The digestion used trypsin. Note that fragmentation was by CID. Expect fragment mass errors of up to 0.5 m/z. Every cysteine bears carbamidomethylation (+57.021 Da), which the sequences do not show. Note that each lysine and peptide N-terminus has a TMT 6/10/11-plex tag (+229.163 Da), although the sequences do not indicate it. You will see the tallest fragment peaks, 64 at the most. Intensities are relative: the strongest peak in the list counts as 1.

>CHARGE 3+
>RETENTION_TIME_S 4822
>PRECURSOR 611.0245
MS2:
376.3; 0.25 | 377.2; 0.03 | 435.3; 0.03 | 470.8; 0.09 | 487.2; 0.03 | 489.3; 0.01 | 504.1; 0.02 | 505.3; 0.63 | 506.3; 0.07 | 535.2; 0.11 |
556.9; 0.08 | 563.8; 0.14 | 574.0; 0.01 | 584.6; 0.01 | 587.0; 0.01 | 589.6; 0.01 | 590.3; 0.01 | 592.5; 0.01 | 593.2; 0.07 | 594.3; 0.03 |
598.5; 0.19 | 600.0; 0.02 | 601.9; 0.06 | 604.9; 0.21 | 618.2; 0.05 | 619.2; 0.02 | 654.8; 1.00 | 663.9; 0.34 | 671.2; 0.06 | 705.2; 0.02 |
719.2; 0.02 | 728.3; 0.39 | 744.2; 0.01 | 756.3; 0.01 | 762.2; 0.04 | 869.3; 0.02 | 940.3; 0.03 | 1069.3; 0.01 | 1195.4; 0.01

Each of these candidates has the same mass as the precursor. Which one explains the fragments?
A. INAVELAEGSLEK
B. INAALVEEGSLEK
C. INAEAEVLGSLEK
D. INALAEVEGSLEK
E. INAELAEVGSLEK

Answer: A
Matched b and y ions by option: 9 for A, 7 for B, 7 for C, 7 for D and 6 for E.

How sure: 0.99
Fragment assignments: 376.3 = y1+, 505.3 = y2+, 618.2 = y3+, 762.2 = y5+, 435.3 = b6++, 940.3 = b7+, 470.8 = b7++, 535.2 = b8++, 563.8 = b9++, 663.9 = b11++, 728.3 = b12++, 487.2 = y2-H2O+, 598.5 = b10-H2O++, 654.8 = b11-H2O++, 719.2 = b12-H2O++, 604.9 = parent-H2O+++, 377.2 = y1+ 13C, 506.3 = y2+ 13C, 619.2 = y3+ 13C